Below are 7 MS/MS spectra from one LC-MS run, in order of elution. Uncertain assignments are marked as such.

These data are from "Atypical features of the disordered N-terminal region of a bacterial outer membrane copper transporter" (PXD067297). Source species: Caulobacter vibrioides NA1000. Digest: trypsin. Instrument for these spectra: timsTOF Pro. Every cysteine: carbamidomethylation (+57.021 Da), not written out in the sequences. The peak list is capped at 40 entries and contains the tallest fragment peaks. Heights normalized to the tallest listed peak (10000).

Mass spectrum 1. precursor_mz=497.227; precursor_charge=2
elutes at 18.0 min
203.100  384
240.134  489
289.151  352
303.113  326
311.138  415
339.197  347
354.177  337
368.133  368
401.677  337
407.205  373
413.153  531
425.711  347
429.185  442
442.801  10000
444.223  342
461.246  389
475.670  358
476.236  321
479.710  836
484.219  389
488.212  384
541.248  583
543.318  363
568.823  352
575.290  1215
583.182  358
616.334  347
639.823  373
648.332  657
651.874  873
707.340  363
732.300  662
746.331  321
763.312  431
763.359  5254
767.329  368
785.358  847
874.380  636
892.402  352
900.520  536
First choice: TEGMNQWK
Reliability: secure
Molecular formula: C42H64N12O14S
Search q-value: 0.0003
Species: Caulobacter vibrioides
Observed mass: 992.439 Da
Order not shown by the fragments: G3-M4, Q6-K8
Peaks accounted for: y6 = 763.359, y4 = 575.290, y7-H2O = 874.380, y3 = 461.246, a2 = 203.100, parent-H2O 2+ = 488.212, y7 = 892.402, y3-NH3 = 444.223, GMN internal = 303.113, y6-NH3 = 746.331

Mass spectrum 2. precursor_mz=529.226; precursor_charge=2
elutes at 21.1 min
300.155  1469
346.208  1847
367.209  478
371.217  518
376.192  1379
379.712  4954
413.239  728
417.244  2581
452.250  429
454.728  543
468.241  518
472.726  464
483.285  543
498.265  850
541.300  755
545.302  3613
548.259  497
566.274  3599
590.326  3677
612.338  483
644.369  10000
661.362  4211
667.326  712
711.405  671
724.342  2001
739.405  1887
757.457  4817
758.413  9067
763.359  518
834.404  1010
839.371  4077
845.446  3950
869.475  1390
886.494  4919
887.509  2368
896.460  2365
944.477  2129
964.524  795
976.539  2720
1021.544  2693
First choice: SMDGTPYMR
Reliability: probable
Molecular formula: C43H68N12O15S2
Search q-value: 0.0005
Species: Caulobacter vibrioides
Observed mass: 1056.437 Da
Order not shown by the fragments: S1-M2, P6-R9
Peaks accounted for: y7 = 839.371, y4 = 566.274, y6 = 724.342, y5 = 667.326
Looks chimeric with: AVEIVQAAQK (2+, m/z 528.81): b3 = 300.155, y3 = 346.208, b4 = 413.239, y4 = 417.244, y5 = 545.302, y6 = 644.369, b7 = 711.405, y7 = 757.457, y8 = 886.494

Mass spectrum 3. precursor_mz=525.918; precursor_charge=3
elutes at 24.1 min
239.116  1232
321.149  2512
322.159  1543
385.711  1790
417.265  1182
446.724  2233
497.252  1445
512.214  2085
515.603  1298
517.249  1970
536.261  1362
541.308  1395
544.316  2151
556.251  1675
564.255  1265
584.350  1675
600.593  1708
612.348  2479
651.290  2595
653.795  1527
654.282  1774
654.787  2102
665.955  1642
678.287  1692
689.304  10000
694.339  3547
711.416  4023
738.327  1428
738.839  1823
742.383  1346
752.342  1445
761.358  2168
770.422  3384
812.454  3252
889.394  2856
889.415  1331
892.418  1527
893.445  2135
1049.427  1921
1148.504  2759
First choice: VVATGVCHTDMVMR
Reliability: secure
Molecular formula: C64H110N20O20S3
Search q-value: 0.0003
Species: Caulobacter vibrioides
Observed mass: 1574.732 Da
Order not shown by the fragments: T4-G5, M11-R14
Peaks accounted for: y12 2+ = 689.304, y7 = 889.394, y9 = 1148.504, y5 = 651.290, y8 = 1049.427, y13 2+ = 738.839, y11 2+ = 653.795, y6 = 752.342, y4 = 536.261

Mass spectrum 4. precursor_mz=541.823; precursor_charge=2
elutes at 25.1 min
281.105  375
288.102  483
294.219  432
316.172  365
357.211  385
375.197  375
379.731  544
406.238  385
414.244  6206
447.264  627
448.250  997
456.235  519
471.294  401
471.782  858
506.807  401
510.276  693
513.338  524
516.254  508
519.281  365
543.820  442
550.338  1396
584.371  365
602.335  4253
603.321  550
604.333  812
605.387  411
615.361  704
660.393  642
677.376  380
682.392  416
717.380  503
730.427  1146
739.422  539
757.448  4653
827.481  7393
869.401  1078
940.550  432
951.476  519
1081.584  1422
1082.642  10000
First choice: AAIPKPNLMK
Reliability: probable
Molecular formula: C49H87N13O12S
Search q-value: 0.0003
Species: Caulobacter vibrioides
Observed mass: 1081.631 Da
Order not shown by the fragments: A1-I3, P6-K10
Peaks accounted for: parent = 1082.642, y7 = 827.481, y7 2+ = 414.244, y5 = 602.335, PKPNL internal = 550.338, y6 = 730.427

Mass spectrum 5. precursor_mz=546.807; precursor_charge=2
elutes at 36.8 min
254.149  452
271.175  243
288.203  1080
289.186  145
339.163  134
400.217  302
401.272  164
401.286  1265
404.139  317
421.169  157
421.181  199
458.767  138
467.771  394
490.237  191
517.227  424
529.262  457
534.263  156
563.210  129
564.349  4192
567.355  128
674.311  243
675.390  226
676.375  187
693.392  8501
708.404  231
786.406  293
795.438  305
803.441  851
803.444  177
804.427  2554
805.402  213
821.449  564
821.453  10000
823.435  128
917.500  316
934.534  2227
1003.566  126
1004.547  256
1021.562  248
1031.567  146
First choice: ASIQEYILR
Reliability: secure
Molecular formula: C49H81N13O15
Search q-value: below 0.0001
Species: Caulobacter vibrioides
Observed mass: 1091.599 Da
Order not shown by the fragments: L8-R9
Peaks accounted for: y6 = 821.453, y5 = 693.392, y4 = 564.349, y6-NH3 = 804.427, y7 = 934.534, y3 = 401.286, y2 = 288.203, y6-H2O = 803.441, b5 = 529.262, b3-H2O = 254.149, y7 2+ = 467.771, y7-NH3 = 917.500, b4 = 400.217, y8-NH3 = 1004.547, y8 = 1021.562, y2-NH3 = 271.175, b6-H2O = 674.311, y5-H2O = 675.390, b7 = 805.402, QEY internal = 421.169, y7-H2O 2+ = 458.767, y8-H2O = 1003.566

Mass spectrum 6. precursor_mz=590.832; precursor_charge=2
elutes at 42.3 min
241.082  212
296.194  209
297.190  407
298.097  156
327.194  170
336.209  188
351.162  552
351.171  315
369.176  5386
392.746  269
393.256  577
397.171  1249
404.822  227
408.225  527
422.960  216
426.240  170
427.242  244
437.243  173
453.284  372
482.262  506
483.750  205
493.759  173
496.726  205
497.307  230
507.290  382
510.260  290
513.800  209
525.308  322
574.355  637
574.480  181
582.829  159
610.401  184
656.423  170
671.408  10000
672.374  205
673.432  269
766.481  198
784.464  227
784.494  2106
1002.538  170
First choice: [Gln->pyro-Glu]-QEGVLPGGLTVK
Reliability: probable
Molecular formula: C53H89N13O17
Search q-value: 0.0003
Species: Caulobacter vibrioides
Observed mass: 1179.649 Da
Order not shown by the fragments: Q1-E2, G3-V4, G7-K12
Peaks accounted for: y7 = 671.408, a4 = 369.176, y8 = 784.494, b4 = 397.171, y6 = 574.355, a5 = 482.262, b5 = 510.260, y8 2+ = 392.746, b2 = 241.082, y8-H2O = 766.481, y7 2+ = 336.209

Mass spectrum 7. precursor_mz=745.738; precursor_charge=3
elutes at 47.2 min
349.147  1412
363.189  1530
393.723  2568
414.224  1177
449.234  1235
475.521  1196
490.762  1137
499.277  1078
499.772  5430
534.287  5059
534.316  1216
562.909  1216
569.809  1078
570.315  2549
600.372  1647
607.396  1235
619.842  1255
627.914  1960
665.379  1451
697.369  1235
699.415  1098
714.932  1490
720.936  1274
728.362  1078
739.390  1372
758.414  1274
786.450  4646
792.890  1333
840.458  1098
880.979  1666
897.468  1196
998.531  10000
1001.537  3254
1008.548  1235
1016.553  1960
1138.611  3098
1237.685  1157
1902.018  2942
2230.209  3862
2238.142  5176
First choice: LEGVAAGVEAVAAVPDPVGVATSR
Reliability: uncertain
Observed mass: 2234.192 Da
Peaks accounted for: y10 = 998.531, y10 2+ = 499.772, y8 = 786.450, b13 = 1138.611, y8 2+ = 393.723, b10 = 897.468, b14 = 1237.685, y10-H2O 2+ = 490.762